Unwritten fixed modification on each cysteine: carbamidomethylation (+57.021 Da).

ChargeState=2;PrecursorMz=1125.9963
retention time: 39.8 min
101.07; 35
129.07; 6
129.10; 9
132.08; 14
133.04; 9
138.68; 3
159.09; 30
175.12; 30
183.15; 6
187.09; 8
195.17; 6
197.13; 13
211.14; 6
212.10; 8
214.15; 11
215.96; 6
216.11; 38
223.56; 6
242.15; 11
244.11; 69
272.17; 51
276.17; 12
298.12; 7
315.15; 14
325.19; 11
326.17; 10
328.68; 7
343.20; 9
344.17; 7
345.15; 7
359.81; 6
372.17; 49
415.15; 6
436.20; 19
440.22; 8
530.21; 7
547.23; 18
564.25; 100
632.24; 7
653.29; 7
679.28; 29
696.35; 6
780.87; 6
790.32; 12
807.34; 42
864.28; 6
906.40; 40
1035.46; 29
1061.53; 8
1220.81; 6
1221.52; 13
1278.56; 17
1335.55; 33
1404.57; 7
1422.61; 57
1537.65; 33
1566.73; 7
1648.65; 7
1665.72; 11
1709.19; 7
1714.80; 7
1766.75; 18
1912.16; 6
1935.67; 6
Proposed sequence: GWQLTQDSGGWEVQDQCTR (secure)
Mods: only the fixed ones
Elemental formula: C94H139N29O34S
Mass error: +0.9 ppm
Intensity explained: 75%
Backbone bonds with an ion: 17 of 18
Stretches of unproven order: G1-W2
Peak assignments:
101.07; 35 imm(Q)
129.07; 6 unassigned
129.10; 9 unassigned
132.08; 14 unassigned
133.04; 9 imm(C(cam))
138.68; 3 unassigned
159.09; 30 imm(W)
175.12; 30 y1
183.15; 6 unassigned
187.09; 8 unassigned
195.17; 6 unassigned
197.13; 13 unassigned
211.14; 6 unassigned
212.10; 8 unassigned
214.15; 11 int(QL-28)
215.96; 6 unassigned
216.11; 38 a2
223.56; 6 unassigned
242.15; 11 int(QL)
244.11; 69 b2
272.17; 51 unassigned
276.17; 12 y2
298.12; 7 unassigned
315.15; 14 int(WQ)
325.19; 11 int(QLT-18)
326.17; 10 unassigned
328.68; 7 unassigned
343.20; 9 int(QLT)
344.17; 7 a3
345.15; 7 unassigned
359.81; 6 unassigned
372.17; 49 b3
415.15; 6 unassigned
436.20; 19 y3
440.22; 8 unassigned
530.21; 7 unassigned
547.23; 18 y4-17
564.25; 100 y4
632.24; 7 unassigned
653.29; 7 unassigned
679.28; 29 y5
696.35; 6 b6-18
780.87; 6 unassigned
790.32; 12 y6-17
807.34; 42 y6
864.28; 6 unassigned
906.40; 40 y7
1035.46; 29 y8
1061.53; 8 unassigned
1220.81; 6 unassigned
1221.52; 13 y9
1278.56; 17 y10
1335.55; 33 y11
1404.57; 7 y12-18
1422.61; 57 y12
1537.65; 33 y13
1566.73; 7 unassigned
1648.65; 7 y14-17
1665.72; 11 y14
1709.19; 7 unassigned
1714.80; 7 unassigned
1766.75; 18 y15
1912.16; 6 unassigned
1935.67; 6 unassigned

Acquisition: Method used for fragmentation: HCD. No biological sample was used; the peptides were synthesised.